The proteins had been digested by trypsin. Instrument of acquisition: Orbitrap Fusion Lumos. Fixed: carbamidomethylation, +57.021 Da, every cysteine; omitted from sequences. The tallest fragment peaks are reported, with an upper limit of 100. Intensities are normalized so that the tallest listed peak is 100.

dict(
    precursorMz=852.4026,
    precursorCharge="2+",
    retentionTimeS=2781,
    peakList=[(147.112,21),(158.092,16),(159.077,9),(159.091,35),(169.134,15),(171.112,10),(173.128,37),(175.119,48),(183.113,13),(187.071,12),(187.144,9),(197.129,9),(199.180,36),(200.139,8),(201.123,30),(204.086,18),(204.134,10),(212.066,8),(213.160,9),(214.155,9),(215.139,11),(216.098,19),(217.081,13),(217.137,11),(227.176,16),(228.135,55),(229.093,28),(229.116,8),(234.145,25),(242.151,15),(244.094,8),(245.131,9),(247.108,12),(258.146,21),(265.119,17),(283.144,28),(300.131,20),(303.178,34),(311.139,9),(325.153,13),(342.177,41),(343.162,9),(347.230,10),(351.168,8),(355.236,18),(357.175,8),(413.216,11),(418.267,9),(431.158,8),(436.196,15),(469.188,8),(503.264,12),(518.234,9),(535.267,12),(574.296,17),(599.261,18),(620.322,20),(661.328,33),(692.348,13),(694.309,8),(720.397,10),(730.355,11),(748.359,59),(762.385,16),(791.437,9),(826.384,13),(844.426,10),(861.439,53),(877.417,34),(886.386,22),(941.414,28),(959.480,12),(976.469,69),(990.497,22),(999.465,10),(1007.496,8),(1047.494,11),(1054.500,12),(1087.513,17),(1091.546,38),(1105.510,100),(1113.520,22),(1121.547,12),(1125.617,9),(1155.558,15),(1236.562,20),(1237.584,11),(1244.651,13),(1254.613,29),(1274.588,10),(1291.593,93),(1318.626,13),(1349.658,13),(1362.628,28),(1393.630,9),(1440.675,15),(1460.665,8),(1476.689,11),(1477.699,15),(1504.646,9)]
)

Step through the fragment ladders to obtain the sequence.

The precursor m/z of 852.4026 at charge 2+ translates to a neutral mass of 1702.791 Da.

y ladder (C-terminus first), start = water + proton (19.018):
y1 175.119: +156.101 = R
y2 303.178: +128.059 = Q
y ion 574.296: +271.118 = a gap that may be D + R (this step gives no order)
y ion 661.328: +87.032 = S
y ion 748.359: +87.031 = S
y ion 861.439: +113.080 = L/I
y ion 976.469: +115.030 = D
y ion 1105.510: +129.041 = E
y ion 1291.593: +186.083 = W
y ion 1362.628: +71.035 = A
Remaining mass between the last y ion and MH+: 341.17 = residues left unassigned

b series (read from the N-terminus; start 1.007, a proton):
b2 228.135: +227.128 = a gap that may be A + R, or L/I + N, or Q + V (this step gives no order)
b3 342.177: +114.042 = N
b4 413.216: +71.039 = A

Partial sequence: (227.128 Da)NAWEDLSS(271.118 Da)QR. I and L are not distinguished.

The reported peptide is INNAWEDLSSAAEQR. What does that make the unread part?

- IN: calculated 227.127, observed 227.128
- AAE: calculated 271.117, observed 271.118
Whole peptide: calculated 1702.791 Da, measured 1702.791.

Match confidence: secure
Peak labels: 158.092 y1-17, 159.077 internal-SA, 159.091 immonium W, 173.128 internal-LS-28, 175.119 y1, 183.113 internal-LS-18, 200.139 a2, 201.123 internal-LS, 228.135 b2, 229.093 internal-NN, 229.116 internal-DL, 300.131 internal-NNA, 303.178 y2, 325.153 b3-17, 342.177 b3, 413.216 b4, 431.158 internal-WED, 574.296 y5, 661.328 y6, 730.355 y7-18, 748.359 y7, 844.426 y8-17, 861.439 y8, 976.469 y9, 1087.513 y10-18, 1105.510 y10, 1291.593 y11, 1362.628 y12